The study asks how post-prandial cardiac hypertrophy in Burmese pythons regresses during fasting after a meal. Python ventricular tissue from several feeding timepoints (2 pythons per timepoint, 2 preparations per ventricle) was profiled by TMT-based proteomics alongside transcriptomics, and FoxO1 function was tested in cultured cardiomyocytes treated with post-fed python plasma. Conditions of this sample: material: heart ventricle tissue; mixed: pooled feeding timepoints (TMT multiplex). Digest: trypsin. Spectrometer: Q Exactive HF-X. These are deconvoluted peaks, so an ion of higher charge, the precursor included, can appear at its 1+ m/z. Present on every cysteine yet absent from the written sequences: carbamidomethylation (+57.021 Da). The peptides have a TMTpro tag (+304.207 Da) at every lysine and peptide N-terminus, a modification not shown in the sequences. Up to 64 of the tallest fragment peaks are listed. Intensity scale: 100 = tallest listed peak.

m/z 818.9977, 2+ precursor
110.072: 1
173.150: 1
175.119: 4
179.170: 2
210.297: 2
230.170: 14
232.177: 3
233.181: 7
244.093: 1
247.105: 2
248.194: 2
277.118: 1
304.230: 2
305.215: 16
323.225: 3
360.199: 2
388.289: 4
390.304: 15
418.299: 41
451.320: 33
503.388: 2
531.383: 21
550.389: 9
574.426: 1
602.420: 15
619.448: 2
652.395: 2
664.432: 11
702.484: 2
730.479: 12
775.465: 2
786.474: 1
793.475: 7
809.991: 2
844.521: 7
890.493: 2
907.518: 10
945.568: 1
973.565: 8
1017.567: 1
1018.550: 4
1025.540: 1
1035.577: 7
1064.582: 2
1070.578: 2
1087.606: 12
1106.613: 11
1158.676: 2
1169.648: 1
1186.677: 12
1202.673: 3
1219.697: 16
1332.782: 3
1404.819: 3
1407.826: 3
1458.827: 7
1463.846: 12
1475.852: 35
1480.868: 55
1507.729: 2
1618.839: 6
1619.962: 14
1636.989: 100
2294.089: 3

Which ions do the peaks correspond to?
precursor (1636.989), b1 (418.299), y1 (451.320), b2 (531.383), y8 (1219.697), whole tag (305.215), a1 (390.304), b3 (602.420), b7 (1087.606), b8 (1186.677), b4 (730.479), y7 (1106.613), y3 (664.432), y5 (907.518), y2 (550.389), b6 (973.565), y6 (1035.577), b5 (844.521), y4 (793.475), y6-NH3 (1018.550), y8-NH3 (1202.673), a4 (702.484), y4-H2O (775.465), y5-NH3 (890.493), precursor-H2O 2+ (809.991), a2 (503.388), b7-NH3 (1070.578), a8 (1158.676), y6-H2O (1017.567), a6 (945.568), internal-NE (244.093), a3 (574.426), b8-NH3 (1169.648)

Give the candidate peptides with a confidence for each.
  ILAQNENVK - confident